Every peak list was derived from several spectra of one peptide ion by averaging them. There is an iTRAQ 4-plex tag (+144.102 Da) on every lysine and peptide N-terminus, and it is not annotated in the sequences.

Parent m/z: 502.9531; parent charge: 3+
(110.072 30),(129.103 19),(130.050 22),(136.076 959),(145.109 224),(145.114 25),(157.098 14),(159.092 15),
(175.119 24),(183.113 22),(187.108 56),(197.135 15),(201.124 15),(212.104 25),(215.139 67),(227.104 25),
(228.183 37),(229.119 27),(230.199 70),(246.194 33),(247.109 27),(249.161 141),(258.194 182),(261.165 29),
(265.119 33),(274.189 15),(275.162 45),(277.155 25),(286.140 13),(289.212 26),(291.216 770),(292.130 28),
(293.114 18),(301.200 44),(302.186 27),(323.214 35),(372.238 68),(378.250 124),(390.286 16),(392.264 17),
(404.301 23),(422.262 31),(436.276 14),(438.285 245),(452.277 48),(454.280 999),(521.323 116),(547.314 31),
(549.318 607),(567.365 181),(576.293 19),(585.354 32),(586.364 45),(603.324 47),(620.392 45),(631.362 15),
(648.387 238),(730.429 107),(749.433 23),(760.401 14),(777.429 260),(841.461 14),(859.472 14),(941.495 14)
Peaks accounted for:
* 291.22 = y1
* 454.28 = y2
* 567.37 = y3
* 730.43 = y4
* 859.47 = y5
* 258.19 = b1
* 549.32 = b3
* 648.39 = b4
* 777.43 = b5
* 274.19 = y1-NH3
* 436.28 = y2-H2O
* 841.46 = y5-H2O
* 631.36 = b4-NH3
* 760.40 = b5-NH3
* 230.20 = a1
* 521.32 = a3
* 620.39 = a4
* 749.43 = a5
* 201.12 = internal VE-CO
* 229.12 = internal VE
* 249.16 = internal YI-CO
* 265.12 = internal EY-CO
* 277.16 = internal YI
* 292.13 = internal YQ
* 293.11 = internal EY
* 136.08 = immonium Y
* 145.11 = whole tag
Leading candidate: LYQVEYIYK, probability 0.99
PTMs: only the fixed ones
Elemental formula: C68[13C]6H111N13[15N]2O18
Order not fixed by the main ion series: Y2-Q3

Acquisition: The origin of the sample is Plasmodium falciparum. The experiment used HCD for fragmentation.